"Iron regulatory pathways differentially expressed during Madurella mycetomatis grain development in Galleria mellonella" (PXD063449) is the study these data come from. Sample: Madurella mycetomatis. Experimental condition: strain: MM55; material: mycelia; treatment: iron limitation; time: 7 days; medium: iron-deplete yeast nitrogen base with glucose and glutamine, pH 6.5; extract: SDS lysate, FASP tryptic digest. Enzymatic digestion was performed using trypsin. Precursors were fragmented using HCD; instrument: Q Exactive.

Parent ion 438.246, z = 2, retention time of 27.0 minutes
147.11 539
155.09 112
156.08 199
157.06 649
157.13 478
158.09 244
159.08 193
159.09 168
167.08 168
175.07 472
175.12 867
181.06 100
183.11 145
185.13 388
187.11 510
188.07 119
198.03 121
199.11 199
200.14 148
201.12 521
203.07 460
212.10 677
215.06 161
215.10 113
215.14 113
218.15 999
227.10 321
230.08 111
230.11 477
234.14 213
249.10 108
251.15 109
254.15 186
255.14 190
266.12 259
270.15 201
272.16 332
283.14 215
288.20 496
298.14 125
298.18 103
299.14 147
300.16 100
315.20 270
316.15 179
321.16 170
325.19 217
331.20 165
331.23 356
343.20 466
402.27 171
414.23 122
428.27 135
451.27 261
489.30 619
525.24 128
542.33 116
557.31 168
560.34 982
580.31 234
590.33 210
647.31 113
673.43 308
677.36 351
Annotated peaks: {"y1": 147.11, "y2": 218.15, "y3": 331.23, "y4": 402.27, "y5": 489.30, "y6": 560.34, "y7": 673.43, "b2": 203.07, "b3": 316.15, "y2-H2O": 200.14, "y2-NH3": 201.12, "y6-H2O": 542.33, "y6-NH3++": 272.16, "b3-H2O": 298.14, "a2": 175.07, "int(ASA-H2O)": 212.10, "int(ASA)": 230.11, "int(DIA)": 300.16, "int(IASA)": 343.20}
Best candidate: SDIASALAK
Certainty: secure
Mods: none; Theoretical neutral mass: 874.4760 Da; Matched intensity: 44%; Cleavages seen: 7 of 8; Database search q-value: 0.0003; Protein: Transcriptional activator HAP5 (MMYC01_202582, A0A175W6R9); Position in protein: 142-150; Organism: Madurella mycetomatis; Observed mass: 874.477 Da